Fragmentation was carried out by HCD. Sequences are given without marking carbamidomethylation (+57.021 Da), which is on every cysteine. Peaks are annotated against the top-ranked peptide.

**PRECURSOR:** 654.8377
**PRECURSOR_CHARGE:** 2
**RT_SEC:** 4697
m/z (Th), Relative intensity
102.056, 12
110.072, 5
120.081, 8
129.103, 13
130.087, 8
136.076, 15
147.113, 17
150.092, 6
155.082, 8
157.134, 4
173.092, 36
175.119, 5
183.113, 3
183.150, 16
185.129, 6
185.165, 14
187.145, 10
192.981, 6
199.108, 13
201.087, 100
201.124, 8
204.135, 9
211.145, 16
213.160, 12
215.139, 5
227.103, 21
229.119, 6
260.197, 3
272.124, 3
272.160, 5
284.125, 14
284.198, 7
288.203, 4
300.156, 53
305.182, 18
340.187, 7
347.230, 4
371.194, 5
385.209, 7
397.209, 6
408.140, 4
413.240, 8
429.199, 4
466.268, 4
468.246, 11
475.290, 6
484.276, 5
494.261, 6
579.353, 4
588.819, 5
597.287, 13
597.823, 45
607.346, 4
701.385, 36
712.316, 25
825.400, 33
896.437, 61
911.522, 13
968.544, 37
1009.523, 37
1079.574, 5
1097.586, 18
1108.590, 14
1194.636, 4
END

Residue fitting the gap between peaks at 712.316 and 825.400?
A residue mass of 113.084, that of leucine or isoleucine (L/I), matches the observed gap of 113.084.

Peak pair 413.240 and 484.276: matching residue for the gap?
The residue matching the gap of 71.036 is alanine (A), residue mass 71.037.

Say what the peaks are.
{"147.113": "y1 +K", "204.135": "y2 +G", "305.182": "y3 +T", "468.246": "y4 +Y", "597.287": "y5 +E", "712.316": "y6 +D", "825.400": "y7 +I", "896.437": "y8 +A", "1009.523": "y9 +L", "1108.590": "y10 +V", "201.087": "b2 +AE", "300.156": "b3 +V", "413.240": "b4 +L", "484.276": "b5 +A", "129.103": "y1-H2O", "130.087": "y1-NH3", "466.268": "b5-H2O", "579.353": "b6-H2O", "173.092": "a2", "272.160": "a3", "157.134": "LA-CO internal", "185.129": "LA internal", "185.165": "VL-CO internal", "201.124": "EV-CO internal", "213.160": "VL internal", "229.119": "EV internal", "284.198": "VLA internal", "408.140": "DEY internal", "429.199": "AIDE internal", "102.056": "imm E", "136.076": "imm Y"}

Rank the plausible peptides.
AEVLAIDEYTGK
Certainty: secure

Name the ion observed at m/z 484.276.
That peak, m/z 484.276, is b5: the first 5 residues (AEVLA), charge 1+.

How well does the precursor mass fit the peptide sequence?
The expected m/z is 654.8377, making the error 0.0 ppm.

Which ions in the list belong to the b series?
b2, b3, b4 and b5.

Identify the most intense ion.
m/z 201.087: b2, the first 2 residues (AE), charge 1+.